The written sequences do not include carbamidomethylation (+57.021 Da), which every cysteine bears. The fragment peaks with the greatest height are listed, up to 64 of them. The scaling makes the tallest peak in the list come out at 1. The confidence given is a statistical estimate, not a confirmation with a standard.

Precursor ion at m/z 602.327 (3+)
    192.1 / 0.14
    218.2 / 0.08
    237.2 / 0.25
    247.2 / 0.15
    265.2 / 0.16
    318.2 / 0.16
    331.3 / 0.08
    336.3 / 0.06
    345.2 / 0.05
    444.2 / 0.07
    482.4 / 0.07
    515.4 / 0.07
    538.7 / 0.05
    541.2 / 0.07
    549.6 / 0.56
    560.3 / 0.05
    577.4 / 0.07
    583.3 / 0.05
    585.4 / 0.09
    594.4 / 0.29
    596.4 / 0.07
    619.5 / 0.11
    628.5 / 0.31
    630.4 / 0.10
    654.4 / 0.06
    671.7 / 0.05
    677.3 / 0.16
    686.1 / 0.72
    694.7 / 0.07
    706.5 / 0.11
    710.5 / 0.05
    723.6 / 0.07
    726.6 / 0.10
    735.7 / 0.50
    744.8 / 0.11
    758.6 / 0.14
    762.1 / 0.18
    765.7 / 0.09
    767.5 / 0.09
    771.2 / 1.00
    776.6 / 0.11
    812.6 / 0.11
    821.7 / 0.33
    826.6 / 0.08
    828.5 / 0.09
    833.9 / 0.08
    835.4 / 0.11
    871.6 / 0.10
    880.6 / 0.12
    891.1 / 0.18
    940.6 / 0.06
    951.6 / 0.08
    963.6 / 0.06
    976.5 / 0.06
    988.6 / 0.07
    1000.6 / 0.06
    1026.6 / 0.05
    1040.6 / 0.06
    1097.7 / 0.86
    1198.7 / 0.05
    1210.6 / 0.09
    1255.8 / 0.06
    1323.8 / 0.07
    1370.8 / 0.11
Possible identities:
1) YTAVDGTPELKDAIIAK 0.99
Mods: none
Chemical formula: C81H133N19O27
Calculated monoisotopic mass: 1803.9618 Da
Explained intensity: 67%
Backbone bonds with an ion: 15 of 16
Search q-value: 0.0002
Neutral mass: 1803.959 Da
Annotated peaks:
| m/z | ion |
|---|---|
| 218.2 | y2+ |
| 237.2 | a2+ |
| 247.2 | b2-H2O+ |
| 265.2 | b2+ |
| 318.2 | b3-H2O+ |
| 331.3 | y3+ |
| 336.3 | b3+ |
| 444.2 | y4+ |
| 515.4 | y5+ |
| 549.6 | y10++ |
| 596.4 | precursor-H2O+++ |
| 619.5 | y12-H2O++ |
| 628.5 | y12++ |
| 630.4 | y6+ |
| 686.1 | y13++ |
| 726.6 | y14-H2O++ |
| 735.7 | y14++ |
| 758.6 | y7+ |
| 762.1 | y15-H2O++ |
| 771.2 | y15++ |
| 812.6 | y16-H2O++ |
| 821.7 | y16++ |
| 871.6 | y8+ |
| 1000.6 | y9+ |
| 1097.7 | y10+ |
| 1198.7 | y11+ |
| 1255.8 | y12+ |
| 1370.8 | y13+ |

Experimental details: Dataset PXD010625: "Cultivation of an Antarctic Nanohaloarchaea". Recorded for this sample: run type: fraction series; organism: Candidatus Nanohaloarchaeum antarcticus with Halorubrum lacusprofundi (enrichment co-culture); material: cells (whole cell protein extract); extract: SDS-PAGE gel slice, in-gel trypsin digest; fraction: gel slice below 52 kDa. For digestion, trypsin was used. Which instrument? Orbitrap Fusion Lumos. MS2 resolution: low (0.5 m/z tolerance).